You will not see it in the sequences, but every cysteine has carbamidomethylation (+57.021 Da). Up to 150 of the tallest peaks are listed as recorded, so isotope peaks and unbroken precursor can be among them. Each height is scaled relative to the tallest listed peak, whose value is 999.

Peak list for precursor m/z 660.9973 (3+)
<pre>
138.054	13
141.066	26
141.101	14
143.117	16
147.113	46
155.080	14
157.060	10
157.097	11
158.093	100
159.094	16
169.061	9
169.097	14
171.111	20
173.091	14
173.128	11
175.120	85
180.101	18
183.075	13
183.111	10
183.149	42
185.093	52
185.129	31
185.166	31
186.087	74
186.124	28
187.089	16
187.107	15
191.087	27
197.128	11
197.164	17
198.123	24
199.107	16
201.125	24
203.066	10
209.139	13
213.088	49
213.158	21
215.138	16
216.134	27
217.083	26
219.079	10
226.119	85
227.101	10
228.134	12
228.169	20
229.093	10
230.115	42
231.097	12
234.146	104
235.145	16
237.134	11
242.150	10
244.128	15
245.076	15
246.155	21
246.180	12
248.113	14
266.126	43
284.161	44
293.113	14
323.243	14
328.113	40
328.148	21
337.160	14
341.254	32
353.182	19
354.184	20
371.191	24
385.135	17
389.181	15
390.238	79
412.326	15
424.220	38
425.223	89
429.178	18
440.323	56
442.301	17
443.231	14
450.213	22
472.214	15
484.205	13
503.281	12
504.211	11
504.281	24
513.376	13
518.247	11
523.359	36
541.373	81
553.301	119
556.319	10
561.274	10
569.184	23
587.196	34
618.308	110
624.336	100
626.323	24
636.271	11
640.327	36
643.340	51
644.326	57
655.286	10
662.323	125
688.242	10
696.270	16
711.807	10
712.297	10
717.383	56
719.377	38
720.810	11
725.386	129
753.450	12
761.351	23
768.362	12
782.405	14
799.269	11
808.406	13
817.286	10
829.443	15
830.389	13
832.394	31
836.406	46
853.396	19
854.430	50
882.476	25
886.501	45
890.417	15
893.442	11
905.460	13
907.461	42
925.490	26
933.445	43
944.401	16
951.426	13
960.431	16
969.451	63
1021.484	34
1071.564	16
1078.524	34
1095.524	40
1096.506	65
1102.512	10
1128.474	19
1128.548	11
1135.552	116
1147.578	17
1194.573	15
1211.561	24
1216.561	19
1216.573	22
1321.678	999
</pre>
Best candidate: KVIVTPDDGSDETAYGVSK
Confidence: near certain
Lower-ranked matches: -
Chemical formula: C85H137N21O33; Precursor error: +0.7 ppm; Intensity explained: 25%; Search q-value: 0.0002; Measured neutral mass: 1979.970 Da; Order taken from the database: K1-V2, P6-D7, D8-G9, G16-V17
Fragment assignments: y1 = 147.113, y4-NH3²⁺ = 187.107, y2-H2O = 216.134, int GVS-H2O = 226.119, b2 = 228.169, y2 = 234.146, int GVS = 244.128, b3-H2O = 323.243, int PDD = 328.113, b3 = 341.254, y7-H2O²⁺ = 354.184, int PDDG = 385.135, y4 = 390.238, a4 = 412.326, b4 = 440.323, a5 = 513.376, b5-H2O = 523.359, b5 = 541.373, y5 = 553.301, int PDDGSD = 587.196, y6 = 624.336, y14-H2O²⁺ = 711.807, y14-NH3²⁺ = 712.297, y14²⁺ = 720.810, y7 = 725.386, b7 = 753.450, y8-H2O = 836.406, y8 = 854.430, b9 = 925.490, y9 = 969.451

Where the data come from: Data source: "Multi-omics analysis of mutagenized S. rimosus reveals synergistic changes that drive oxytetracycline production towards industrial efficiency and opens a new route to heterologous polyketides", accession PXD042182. The biological material was derived from Streptomyces rimosus subsp. rimosus. The sample: material: cells. Proteolysis: trypsin. MS/MS acquired on Q Exactive HF. Where isotope peaks gave a fragment's charge, it was converted to its singly charged m/z.